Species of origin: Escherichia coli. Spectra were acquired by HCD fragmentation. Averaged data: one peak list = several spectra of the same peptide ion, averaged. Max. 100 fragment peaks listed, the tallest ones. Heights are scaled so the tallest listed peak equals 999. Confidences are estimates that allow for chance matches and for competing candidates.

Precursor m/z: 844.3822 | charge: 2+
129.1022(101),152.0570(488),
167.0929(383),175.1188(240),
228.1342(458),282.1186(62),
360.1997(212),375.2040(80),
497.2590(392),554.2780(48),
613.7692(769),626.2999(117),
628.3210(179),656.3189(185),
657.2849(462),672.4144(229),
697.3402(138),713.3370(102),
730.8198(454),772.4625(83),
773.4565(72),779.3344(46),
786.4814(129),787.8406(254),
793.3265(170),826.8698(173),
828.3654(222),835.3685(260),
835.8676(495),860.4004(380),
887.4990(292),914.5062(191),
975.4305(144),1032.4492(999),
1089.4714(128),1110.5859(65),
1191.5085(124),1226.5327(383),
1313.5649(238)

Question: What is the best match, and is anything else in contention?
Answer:
#1 LNFSH(cam)GDYAEHGQR | 98%

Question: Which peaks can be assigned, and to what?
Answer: 1032.4492 y9; 613.7692 y10^2; 835.8676 precursor-17^2; 657.2849 y11^2; 228.1342 b2; 730.8198 y12^2; 497.2590 y4; 1226.5327 y10; 860.4004 y7; 787.8406 y13^2; 175.1188 y1; 1313.5649 y11; 828.3654 b7; 360.1997 y3; 656.3189 b5; 628.3210 a5; 975.4305 y8; 697.3402 y6; 1191.5085 b10; 626.2999 y5; 713.3370 b6; 375.2040 b3; 282.1186 int(SH(cam)); 779.3344 y13-17^2

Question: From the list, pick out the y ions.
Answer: y1, y3, y4, y5, y6, y7, y8, y9, y10, y11, y12 and y13.

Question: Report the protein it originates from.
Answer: Pyruvate kinase I (pykF, P0AD61), residues 33 to 46.

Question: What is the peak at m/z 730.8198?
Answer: m/z 730.8198 is due to y12^2, that is, the last 12 residues (FSHGDYAEHGQR), charge 2+.